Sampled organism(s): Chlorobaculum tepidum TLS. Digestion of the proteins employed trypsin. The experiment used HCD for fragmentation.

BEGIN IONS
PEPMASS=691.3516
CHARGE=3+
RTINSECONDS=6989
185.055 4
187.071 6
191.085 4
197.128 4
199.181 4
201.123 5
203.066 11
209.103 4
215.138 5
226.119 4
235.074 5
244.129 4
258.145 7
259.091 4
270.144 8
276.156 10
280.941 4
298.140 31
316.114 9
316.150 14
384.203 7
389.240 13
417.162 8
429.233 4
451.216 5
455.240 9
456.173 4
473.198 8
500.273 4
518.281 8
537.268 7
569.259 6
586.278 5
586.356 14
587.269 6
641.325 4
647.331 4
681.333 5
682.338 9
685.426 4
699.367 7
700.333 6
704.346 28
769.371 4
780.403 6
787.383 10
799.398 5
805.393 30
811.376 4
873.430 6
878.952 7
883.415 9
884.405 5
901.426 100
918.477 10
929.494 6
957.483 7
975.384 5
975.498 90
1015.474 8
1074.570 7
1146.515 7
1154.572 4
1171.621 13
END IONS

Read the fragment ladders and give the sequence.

The precursor at m/z 691.3516 with charge 3+ has a neutral mass of 2071.033 Da.

Reading from the C-terminal end, the y series starts at water plus a proton (19.018):
y2 276.156: +257.138 = maybe E + K, or R + T; order not shown
y3 389.240: +113.084 = L/I
y4 518.281: +129.041 = E
y5 647.331: +129.050 = E
y6 704.346: +57.015 = G
y7 805.393: +101.047 = T
y8 918.477: +113.084 = L/I
y9 975.498: +57.021 = G
y10 1074.570: +99.072 = V
y11 1171.621: +97.051 = P
From the end of the y ladder to the whole peptide (MH+): 900.42 = a gap of unknown composition

Starting from a proton (1.007), the b series reads from the N-terminus:
b2 203.066: +202.059 = maybe A + M, or C + V, or D + S; order not shown
b3 316.150: +113.084 = L/I
b4 429.233: +113.083 = L/I
b 787.383: +358.150 = a gap of unknown composition
b 901.426: +114.043 = N
b 1154.572: +253.146 = maybe P + R; order not shown

These steps get as far as <gap 202.059>LL<gap 358.150>NPVGLTGEEL<gap 257.138>, leaving the gaps open. I and L are not distinguished.

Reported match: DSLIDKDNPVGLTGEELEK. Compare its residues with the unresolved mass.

DS accounts for the 202.059 gap (calc. 202.059).
DKD accounts for the 358.150 gap (calc. 358.149).
EK accounts for the 257.138 gap (calc. 257.138).
Peptide mass: 2071.032 Da (calculated).

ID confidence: very high
Labelled peaks:
| m/z | ion |
|---|---|
| 901.426 | b8 |
| 975.498 | y9 |
| 298.140 | b3-H2O |
| 805.393 | y7 |
| 704.346 | y6 |
| 316.150 | b3 |
| 1171.621 | y11 |
| 389.240 | y3 |
| 203.066 | b2 |
| 918.477 | y8 |
| 787.383 | b7 |
| 276.156 | y2 |
| 883.415 | b8-H2O |
| 316.114 | GEE internal |
| 518.281 | y4 |
| 473.198 | DKDN internal |
| 417.162 | TGEE internal |
| 957.483 | y9-H2O |
| 878.952 | y16²⁺ |
| 1074.570 | y10 |
| 258.145 | y2-H2O |
| 873.430 | a8 |
| 187.071 | GE internal |
| 884.405 | b8-NH3 |
| 215.138 | LT internal |
| 201.123 | SL internal |
| 451.216 | b8²⁺ |
| 1154.572 | b11 |
| 500.273 | y4-H2O |
| 197.128 | PV internal |
| 647.331 | y5 |
| 259.091 | EE internal |
| 185.055 | b2-H2O |
| 244.129 | DK internal |
| 769.371 | b7-H2O |
| 429.233 | b4 |
Likely also present: SM[+15.9949]MDTVYNEFK, 2+, precursor 690.79. Ions: b2 235.074, y4 537.268, y5 700.333, y6 799.398, y8 1015.474, y9 1146.515